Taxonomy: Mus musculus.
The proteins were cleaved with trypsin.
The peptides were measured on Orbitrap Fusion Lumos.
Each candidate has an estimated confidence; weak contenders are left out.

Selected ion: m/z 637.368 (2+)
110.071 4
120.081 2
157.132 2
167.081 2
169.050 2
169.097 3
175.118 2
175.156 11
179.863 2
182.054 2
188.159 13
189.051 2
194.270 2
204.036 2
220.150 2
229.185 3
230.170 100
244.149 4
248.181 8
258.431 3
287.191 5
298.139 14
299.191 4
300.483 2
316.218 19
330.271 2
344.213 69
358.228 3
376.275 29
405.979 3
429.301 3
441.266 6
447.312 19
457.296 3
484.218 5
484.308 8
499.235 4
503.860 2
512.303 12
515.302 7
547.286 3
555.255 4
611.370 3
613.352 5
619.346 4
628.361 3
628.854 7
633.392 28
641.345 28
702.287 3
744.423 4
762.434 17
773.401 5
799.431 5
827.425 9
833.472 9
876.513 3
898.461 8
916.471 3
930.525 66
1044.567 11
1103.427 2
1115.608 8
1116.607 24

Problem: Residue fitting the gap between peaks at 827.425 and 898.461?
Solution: Gap 71.036: alanine (A), residue mass 71.037.

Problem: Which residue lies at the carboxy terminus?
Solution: K, lysine.

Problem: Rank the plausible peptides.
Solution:
* (tmt)-NPAEWAK(tmt) (0.99)

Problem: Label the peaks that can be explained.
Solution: 376.275 = y1+ | 447.312 = y2+ | 633.392 = y3+ | 762.434 = y4+ | 833.472 = y5+ | 930.525 = y6+ | 344.213 = b1+ | 441.266 = b2+ | 512.303 = b3+ | 641.345 = b4+ | 827.425 = b5+ | 898.461 = b6+ | 429.301 = y2-H2O+ | 744.423 = y4-H2O+ | 316.218 = a1+ | 484.308 = a3+ | 613.352 = a4+ | 799.431 = a5+ | 628.361 = precursor-H2O++ | 628.854 = precursor-NH3++ | 169.097 = PA internal | 298.139 = PAE internal | 484.218 = PAEW internal | 555.255 = PAEWA internal | 230.170 = tag ion

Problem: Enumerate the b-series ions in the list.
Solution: b1, b2, b3, b4, b5 and b6.

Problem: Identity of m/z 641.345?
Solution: That peak, m/z 641.345, is b4+: the first 4 residues (NPAE), charge 1+.

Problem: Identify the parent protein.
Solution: Serotransferrin (Tf, Q921I1), residues 566 to 572 (not unique: other genes encoding it, 1).

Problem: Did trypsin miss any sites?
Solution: No, none.